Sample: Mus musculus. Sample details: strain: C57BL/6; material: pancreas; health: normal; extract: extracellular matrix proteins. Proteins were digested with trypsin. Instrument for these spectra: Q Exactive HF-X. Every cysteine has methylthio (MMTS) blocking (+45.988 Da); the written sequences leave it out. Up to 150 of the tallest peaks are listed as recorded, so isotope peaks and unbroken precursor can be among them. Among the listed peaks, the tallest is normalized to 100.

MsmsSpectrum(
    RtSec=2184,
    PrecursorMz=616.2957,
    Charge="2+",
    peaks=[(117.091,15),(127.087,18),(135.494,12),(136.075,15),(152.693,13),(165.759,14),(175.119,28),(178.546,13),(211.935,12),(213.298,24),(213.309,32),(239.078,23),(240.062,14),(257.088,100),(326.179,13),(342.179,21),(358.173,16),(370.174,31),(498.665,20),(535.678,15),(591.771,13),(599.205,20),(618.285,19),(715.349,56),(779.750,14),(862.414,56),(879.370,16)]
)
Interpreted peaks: y1 at 175.119, b2-H2O at 239.078, b2-NH3 at 240.062, b2 at 257.088, a3 at 342.179, y7++ at 358.173, b3 at 370.174, b5 at 618.285, y7 at 715.349, y8 at 862.414
Putative peptide: [Formyl]-NNLFTSSAGHR, leaning